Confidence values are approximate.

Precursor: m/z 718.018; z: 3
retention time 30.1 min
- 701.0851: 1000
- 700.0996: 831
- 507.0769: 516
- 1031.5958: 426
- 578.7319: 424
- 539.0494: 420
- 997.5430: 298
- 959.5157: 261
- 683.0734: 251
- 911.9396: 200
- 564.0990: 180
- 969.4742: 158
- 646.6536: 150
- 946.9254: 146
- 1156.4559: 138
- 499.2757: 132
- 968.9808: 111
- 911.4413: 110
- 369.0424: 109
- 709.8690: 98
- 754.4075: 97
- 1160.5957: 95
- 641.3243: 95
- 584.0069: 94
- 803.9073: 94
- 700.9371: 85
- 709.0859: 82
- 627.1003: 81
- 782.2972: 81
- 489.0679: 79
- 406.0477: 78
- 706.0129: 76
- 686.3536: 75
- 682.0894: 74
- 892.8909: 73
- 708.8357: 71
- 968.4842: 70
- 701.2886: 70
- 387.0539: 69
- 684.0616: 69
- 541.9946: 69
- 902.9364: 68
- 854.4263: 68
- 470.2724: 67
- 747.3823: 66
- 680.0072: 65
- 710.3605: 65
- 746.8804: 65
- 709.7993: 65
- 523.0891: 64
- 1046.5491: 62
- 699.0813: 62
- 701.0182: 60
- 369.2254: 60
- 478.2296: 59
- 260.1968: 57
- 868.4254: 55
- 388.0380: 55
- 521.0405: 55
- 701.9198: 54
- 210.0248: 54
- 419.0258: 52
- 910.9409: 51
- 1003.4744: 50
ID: DVTTEHEGEVSTILHDEIK
Confidence in the match: 90%
Formula: C91H146N24O36; Theoretical neutral mass: 2151.0332 Da; Intensity explained: 10%; Backbone bonds with an ion: 7 of 18; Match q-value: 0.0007; Precursor neutral mass: 2151.032 Da; Residues whose order the peaks leave open: D1-V2, H6-I13, H15-E17
Peak identities:
y17++	969.4742
y17+++	646.6536
b17++	946.9254
y6	754.4075
y5	641.3243
y14++	803.9073
y2	260.1968
y15++	868.4254
b18++	1003.4744

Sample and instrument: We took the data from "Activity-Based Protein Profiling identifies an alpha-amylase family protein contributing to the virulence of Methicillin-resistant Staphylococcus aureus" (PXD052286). Organism: Staphylococcus aureus. Sample conditions: strain: USA300 JE2; material: cells; medium: tryptic soy agar with 100 mM MgCl2; time: 24 h growth; extract: streptavidin enrichment of probe-labelled proteins. The digest was prepared with trypsin. The mass spectrometer used was LTQ Orbitrap, with CID as the fragmentation method.